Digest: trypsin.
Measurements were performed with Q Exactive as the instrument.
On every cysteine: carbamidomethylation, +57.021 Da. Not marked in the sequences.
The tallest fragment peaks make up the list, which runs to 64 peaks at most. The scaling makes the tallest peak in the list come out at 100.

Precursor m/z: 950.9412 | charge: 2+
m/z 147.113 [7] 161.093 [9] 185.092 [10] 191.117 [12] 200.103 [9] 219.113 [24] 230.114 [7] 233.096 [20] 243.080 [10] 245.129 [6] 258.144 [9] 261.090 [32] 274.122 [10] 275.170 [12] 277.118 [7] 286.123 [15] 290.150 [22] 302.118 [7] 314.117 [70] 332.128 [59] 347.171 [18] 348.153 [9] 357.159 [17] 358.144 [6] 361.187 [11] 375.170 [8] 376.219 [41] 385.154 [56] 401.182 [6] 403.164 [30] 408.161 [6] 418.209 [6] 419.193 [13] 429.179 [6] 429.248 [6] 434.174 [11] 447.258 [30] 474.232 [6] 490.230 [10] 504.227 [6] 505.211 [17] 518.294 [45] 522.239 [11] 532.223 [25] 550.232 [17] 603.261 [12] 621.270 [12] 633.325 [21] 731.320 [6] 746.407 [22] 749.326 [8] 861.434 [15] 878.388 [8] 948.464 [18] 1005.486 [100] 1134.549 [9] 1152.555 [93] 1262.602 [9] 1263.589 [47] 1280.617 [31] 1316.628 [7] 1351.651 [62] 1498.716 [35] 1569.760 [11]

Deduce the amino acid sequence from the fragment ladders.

From precursor m/z 950.9412 and charge 2+, the neutral mass comes to 1899.868 Da.

y series, read from the C-terminus, starting from water plus a proton (19.018):
y1 147.113: +128.095 = K
y2 275.170: +128.057 = Q
y3 376.219: +101.049 = T
y4 447.258: +71.039 = A
y5 518.294: +71.036 = A
y6 633.325: +115.031 = D
y7 746.407: +113.082 = L/I
y8 861.434: +115.027 = D
y9 948.464: +87.030 = S
y10 1005.486: +57.022 = G
y11 1152.555: +147.069 = F
y12 1280.617: +128.062 = Q
y13 1351.651: +71.034 = A
y14 1498.716: +147.065 = F
y15 1569.760: +71.044 = A
Last y -> MH+ (whole peptide): 331.12 = residues left unassigned

b ions, from the N-terminus, starting at a proton (1.007):
b2 261.090: +260.083 = tentatively E + M, order unknown
b3 332.128: +71.038 = A
b4 403.164: +71.036 = A
b5 550.232: +147.068 = F
b6 621.270: +71.038 = A
b7 749.326: +128.056 = Q

Putting the steps together: <gap 260.083>AAFAQFGSDLDAATQK. This is not a full sequence. L is written for L/I.

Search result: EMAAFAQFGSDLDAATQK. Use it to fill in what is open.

260.083 = EM (calculated 260.083)
Total: 1899.867 Da calculated, 1899.868 Da from the precursor.

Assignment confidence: 0.99
Peak labels:
- y1, 147.11
- internal-AF-CO, 191.12
- internal-AQ, 200.10
- internal-AF, 219.11
- internal-TQ, 230.11
- a2, 233.10
- b2-H2O, 243.08
- y2-NH3, 258.14
- b2, 261.09
- internal-MAA, 274.12
- y2, 275.17
- internal-AAF, 290.15
- b3-H2O, 314.12
- b3, 332.13
- internal-FAQ, 347.17
- internal-AAFA, 361.19
- a4, 375.17
- y3, 376.22
- b4-H2O, 385.15
- b4, 403.16
- internal-AFAQ, 418.21
- y4-H2O, 429.25
- y4, 447.26
- y5, 518.29
- a5, 522.24
- b5-H2O, 532.22
- b5, 550.23
- b6-H2O, 603.26
- b6, 621.27
- y6, 633.33
- b7-H2O, 731.32
- y7, 746.41
- b7, 749.33
- y8, 861.43
- b8-H2O, 878.39
- y9, 948.46
- y10, 1005.49
- y11-H2O, 1134.55
- y11, 1152.56
- y12-H2O, 1262.60
- y12-NH3, 1263.59
- y12, 1280.62
- y13, 1351.65
- y14, 1498.72
- y15, 1569.76